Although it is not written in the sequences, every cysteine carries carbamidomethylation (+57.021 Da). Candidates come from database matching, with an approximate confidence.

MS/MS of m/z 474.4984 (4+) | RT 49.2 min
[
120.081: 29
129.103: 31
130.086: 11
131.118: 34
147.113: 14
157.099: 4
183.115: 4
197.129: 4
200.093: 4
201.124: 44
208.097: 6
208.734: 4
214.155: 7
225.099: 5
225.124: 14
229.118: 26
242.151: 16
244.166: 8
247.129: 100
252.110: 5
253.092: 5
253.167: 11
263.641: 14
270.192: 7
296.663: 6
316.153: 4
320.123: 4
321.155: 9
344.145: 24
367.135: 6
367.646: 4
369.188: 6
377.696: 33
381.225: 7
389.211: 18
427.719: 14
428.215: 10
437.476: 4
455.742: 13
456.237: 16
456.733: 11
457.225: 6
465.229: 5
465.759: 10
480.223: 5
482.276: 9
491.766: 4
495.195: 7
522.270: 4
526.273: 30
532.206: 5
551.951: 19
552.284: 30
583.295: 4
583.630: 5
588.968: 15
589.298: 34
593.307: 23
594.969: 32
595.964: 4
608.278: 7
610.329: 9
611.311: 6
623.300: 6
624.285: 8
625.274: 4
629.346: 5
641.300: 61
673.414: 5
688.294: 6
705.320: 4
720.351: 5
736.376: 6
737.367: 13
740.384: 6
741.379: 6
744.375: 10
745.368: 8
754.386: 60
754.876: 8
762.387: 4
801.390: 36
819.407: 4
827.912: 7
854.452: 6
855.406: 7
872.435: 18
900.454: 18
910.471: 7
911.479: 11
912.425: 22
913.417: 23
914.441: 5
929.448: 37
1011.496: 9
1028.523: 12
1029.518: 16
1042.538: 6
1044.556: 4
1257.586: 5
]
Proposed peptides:
  IQLRPDFDGVIDHNQK (prob. 0.99)
PTMs: none
Calculated monoisotopic mass: 1893.9697 Da
Precursor mass error: -2.7 ppm
Explained intensity: 35%
Backbone bonds with an ion: 8 of 15
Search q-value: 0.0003
Protein match: DNA, SC005 (AO090005000254, Q2USX2)
Location: 627-642
Residues whose order the peaks leave open: I1-Q2, L3-D8, N14-Q15
Fragment assignments: y5 = 641.300, y6 = 754.386, y6++ = 377.696, y1-H2O = 129.103, y14+++ M+1 = 552.284, y4 = 526.273, F immonium = 120.081, y14+++ = 551.951, y3 = 389.211, b2 = 242.151, b2-NH3 = 225.124, y4++ = 263.641, y1 = 147.113, y8++ = 455.742, y1-NH3 = 130.086, y5++ = 321.155, LRPD internal = 482.276, y8 = 910.471, a2 = 214.155, DHNQ internal = 495.195, DHN internal = 367.135, b9 = 1042.538, y6-H2O = 736.376, RPD internal = 369.188, b15+++ = 583.630, IDHN internal = 480.223, PDFDG internal = 532.206, FDG internal = 320.123

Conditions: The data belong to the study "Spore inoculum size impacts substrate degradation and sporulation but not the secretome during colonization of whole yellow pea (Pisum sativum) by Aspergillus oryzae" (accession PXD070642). Species listed for the study: Lathyrus oleraceus and Aspergillus oryzae RIB40. Recorded for this sample: material: aqueous extract of colonized pea; time: 7 days; medium: whole yellow pea (solid-state fermentation). The digestion used trypsin. Instrument of acquisition: Orbitrap Exploris 480.